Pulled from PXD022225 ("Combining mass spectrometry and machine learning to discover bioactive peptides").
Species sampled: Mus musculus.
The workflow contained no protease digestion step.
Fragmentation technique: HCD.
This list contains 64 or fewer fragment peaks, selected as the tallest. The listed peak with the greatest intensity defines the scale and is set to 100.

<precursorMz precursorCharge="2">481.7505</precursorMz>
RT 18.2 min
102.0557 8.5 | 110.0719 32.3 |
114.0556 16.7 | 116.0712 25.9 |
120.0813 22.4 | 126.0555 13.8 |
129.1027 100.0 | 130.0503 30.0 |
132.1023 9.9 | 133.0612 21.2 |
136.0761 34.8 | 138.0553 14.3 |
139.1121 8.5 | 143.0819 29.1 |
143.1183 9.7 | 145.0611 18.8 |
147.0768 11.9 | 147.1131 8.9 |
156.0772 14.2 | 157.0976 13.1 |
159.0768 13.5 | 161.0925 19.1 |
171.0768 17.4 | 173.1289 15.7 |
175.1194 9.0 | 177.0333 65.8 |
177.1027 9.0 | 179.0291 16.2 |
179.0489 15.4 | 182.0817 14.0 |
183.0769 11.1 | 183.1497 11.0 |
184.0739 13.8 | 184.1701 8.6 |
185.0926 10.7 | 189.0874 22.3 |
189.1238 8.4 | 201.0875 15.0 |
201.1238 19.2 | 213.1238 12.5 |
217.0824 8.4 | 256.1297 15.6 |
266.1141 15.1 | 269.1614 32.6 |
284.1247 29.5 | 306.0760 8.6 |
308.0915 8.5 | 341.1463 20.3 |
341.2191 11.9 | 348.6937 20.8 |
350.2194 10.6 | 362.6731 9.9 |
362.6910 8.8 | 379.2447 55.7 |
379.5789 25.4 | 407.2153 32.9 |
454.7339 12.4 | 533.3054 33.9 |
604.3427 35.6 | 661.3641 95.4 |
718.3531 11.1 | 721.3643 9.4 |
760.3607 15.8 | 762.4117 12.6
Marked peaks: 533.3054 is y5, 604.3427 is y6 +A, 661.3641 is y7 +G, 762.4117 is y8 +T, 114.0556 is b1 +[Acetyl]-A, 201.0875 is b2 +S, 760.3607 is b8, 183.0769 is b2-H2O, 284.1247 is b3-H2O, 341.1463 is b4-H2O
First choice: [Acetyl]-ASTGASRSLA
ID confidence: almost certain
Theoretical neutral mass: 961.4829 Da; Precursor mass error: +3.7 ppm; Share of listed intensity explained: 22%; Source protein: Dolichol-phosphate mannosyltransferase subunit 1 (Dpm1, O70152); Location: 2-11; Organism: Mus musculus; Precursor neutral mass: 961.486 Da; Residues the ladder does not order: S6-S8, L9-A10